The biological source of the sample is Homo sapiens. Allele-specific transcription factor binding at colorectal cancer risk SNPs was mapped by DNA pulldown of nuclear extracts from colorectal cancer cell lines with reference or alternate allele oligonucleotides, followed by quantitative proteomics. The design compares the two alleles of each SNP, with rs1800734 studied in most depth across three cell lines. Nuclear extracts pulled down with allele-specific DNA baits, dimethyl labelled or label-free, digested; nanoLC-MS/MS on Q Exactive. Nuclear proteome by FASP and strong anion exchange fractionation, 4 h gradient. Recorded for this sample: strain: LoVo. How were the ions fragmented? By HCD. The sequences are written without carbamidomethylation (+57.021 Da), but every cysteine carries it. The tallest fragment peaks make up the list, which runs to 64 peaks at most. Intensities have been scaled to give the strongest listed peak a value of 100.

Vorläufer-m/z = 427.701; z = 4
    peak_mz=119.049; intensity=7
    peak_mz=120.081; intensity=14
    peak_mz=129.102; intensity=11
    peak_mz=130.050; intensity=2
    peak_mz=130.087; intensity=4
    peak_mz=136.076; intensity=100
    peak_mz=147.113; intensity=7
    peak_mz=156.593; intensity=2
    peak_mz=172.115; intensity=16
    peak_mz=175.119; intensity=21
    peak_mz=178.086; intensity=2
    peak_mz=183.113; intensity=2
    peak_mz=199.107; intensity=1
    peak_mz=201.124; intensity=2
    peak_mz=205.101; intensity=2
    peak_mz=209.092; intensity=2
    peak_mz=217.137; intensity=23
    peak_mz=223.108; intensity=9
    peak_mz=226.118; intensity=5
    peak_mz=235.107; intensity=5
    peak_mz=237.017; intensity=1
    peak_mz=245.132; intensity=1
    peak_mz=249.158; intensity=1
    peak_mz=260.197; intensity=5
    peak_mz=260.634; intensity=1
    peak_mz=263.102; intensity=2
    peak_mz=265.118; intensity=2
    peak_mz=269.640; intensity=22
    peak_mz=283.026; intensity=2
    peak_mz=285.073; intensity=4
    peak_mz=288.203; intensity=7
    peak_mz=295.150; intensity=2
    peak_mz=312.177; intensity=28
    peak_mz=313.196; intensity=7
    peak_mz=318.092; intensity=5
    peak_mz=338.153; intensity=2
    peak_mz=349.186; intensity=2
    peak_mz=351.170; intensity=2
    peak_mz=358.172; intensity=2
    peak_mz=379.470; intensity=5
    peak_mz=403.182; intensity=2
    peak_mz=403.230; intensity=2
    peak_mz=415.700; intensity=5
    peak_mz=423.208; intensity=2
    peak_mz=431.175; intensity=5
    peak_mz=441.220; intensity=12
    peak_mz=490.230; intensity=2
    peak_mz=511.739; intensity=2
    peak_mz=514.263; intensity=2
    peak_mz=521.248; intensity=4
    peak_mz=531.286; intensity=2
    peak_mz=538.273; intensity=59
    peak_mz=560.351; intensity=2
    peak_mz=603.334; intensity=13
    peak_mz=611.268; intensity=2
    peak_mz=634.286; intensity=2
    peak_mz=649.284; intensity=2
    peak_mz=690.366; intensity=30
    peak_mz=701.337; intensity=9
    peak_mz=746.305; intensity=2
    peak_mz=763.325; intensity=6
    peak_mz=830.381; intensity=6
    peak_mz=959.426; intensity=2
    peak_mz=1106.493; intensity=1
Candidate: MINKDFEEYPEHR
Reliability: 0.99
Alternatives: -
Precursor neutral mass: 1706.775 Da
Matched peaks: 175.119 = y(1), 312.177 = y(2), 156.593 = y(2)++, 441.220 = y(3), 538.273 = y(4), 269.640 = y(4)++, 701.337 = y(5), 351.170 = y(5)++, 830.381 = y(6), 415.700 = y(6)++, 959.426 = y(7), 1106.493 = y(8), 611.268 = y(9)++, 245.132 = b(2), 634.286 = b(10)++, 295.150 = y(2)-NH3, 423.208 = y(3)-H2O, 521.248 = y(4)-NH3, 260.634 = y(4)-H2O++, 217.137 = a(2), 235.107 = internal DF-CO, 263.102 = internal DF, 358.172 = internal NKD, 120.081 = F immonium, 136.076 = Y immonium